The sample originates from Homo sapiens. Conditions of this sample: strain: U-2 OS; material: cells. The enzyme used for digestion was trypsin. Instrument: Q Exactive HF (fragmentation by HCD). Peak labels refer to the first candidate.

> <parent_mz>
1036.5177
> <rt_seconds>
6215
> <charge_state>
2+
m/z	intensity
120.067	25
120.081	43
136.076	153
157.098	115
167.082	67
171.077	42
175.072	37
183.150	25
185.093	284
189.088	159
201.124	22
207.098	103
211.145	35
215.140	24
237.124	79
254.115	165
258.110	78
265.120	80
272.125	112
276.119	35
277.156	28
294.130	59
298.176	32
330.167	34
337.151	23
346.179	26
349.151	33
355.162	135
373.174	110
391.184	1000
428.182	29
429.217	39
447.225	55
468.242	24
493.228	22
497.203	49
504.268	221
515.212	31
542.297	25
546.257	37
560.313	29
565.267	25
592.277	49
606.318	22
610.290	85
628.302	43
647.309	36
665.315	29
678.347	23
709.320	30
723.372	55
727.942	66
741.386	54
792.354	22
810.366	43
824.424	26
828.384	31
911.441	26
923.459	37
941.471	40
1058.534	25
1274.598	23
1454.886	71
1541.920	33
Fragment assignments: 120.07 y1; 207.10 y2; 294.13 y3; 391.18 y4; 504.27 y5; 265.12 b2; 428.18 b3; 515.21 b4; 628.30 b5; 741.39 b6; 189.09 y2-H2O; 276.12 y3-H2O; 373.17 y4-H2O; 497.20 b4-H2O; 610.29 b5-H2O; 723.37 b6-H2O; 824.42 b7-H2O; 1274.60 b11-H2O; 237.12 a2; 157.10 int PS-CO; 167.08 int PS-H2O; 175.07 int SS; 183.15 int LP-CO; 185.09 int PS; 201.12 int SL; 211.15 int LP; 215.14 int IT; 254.12 int PSS-H2O; 272.13 int PSS; 277.16 int LY; 298.18 int LPS; 330.17 int SEL; 493.23 int SELY; 120.08 Imm-F; 136.08 Imm-Y
Peptide call: TYYSLITSFSELYLPSST (confident)
Modified residues: none | Calculated mass: 2071.0038 Da | Share of listed intensity explained: 75% | Cleavages seen: 10 of 17 | Taxon: Homo sapiens | Order not fixed by the main ion series: T1-Y2, T7-Y13